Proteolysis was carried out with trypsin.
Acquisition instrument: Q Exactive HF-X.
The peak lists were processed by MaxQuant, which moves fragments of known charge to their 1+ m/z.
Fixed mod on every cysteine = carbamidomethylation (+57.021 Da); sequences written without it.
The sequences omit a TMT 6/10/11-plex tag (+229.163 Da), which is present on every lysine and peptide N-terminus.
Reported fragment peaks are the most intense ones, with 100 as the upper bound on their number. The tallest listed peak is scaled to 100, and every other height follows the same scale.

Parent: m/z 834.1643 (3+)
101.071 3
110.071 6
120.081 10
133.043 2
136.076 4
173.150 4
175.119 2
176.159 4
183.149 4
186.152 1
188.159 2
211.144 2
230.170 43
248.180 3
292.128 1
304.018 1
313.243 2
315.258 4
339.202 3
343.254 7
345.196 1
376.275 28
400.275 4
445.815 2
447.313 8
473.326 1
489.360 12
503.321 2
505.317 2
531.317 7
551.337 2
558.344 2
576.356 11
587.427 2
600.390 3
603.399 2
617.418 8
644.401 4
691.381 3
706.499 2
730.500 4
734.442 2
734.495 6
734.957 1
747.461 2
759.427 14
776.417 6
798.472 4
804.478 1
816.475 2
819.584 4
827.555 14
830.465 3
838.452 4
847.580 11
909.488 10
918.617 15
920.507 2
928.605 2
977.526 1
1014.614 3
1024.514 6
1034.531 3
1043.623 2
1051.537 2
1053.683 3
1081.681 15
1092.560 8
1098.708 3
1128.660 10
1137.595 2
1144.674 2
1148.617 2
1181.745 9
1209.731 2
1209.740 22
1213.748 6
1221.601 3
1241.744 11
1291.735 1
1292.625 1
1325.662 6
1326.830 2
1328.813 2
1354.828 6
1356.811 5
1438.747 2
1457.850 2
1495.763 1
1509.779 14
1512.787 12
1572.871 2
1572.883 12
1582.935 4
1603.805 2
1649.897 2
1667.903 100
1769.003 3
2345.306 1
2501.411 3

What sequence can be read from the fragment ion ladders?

The neutral mass calculated from the precursor m/z 834.1643 and charge 3+ is 2499.471 Da.

y ions read from the C-terminal end; the starting point is water plus a proton (19.018):
y1 376.275: +357.257 = K(+229.16)
y2 489.360: +113.085 = L/I
y3 617.418: +128.058 = Q
y4 730.500: +113.082 = L/I
y5 827.555: +97.055 = P
y6 928.605: +101.050 = T
y7 1043.623: +115.018 = D
y8 1144.674: +101.051 = T
y9 1291.735: +147.061 = F
Gap between the last y ion and the whole peptide (MH+): 1208.74 = a gap (residues unknown)

In the b series, reading runs from the N-terminus and begins at a proton (1.007):
b1 587.427: +586.420 = K(+229.16) with the terminal +229.16
b2 734.495: +147.068 = F
b3 847.580: +113.085 = L/I
b4 918.617: +71.037 = A
b5 1081.681: +163.064 = Y
b6 1209.740: +128.059 = Q
b7 1356.811: +147.071 = F
b8 1457.850: +101.039 = T
b9 1572.883: +115.033 = D

Result: KFIAYQFTDTPLQIK, 2499.471 Da (calculated). The steps do not tell L from I, so the letters chosen there are not shown by the ladders.

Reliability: very strong, 99%
Fragment annotation: 230.170 intact tag | 376.275 y1 | 1209.740 b6 | 918.617 b4 | 1081.681 b5 | 827.555 y5 | 489.360 y2 | 1572.883 b9 | 847.580 b3 | 120.081 imm F | 1181.745 a6 | 617.418 y3 | 734.495 b2 | 1356.811 b7 | 819.584 a3 | 730.500 y4 | 136.076 imm Y | 339.202 int PLQ | 1053.683 a5 | 101.071 imm Q | 600.390 y3-NH3 | 1457.850 b8 | 1328.813 a7 | 587.427 b1 | 706.499 a2 | 1144.674 y8 | 928.605 y6 | 1043.623 y7 | 1291.735 y9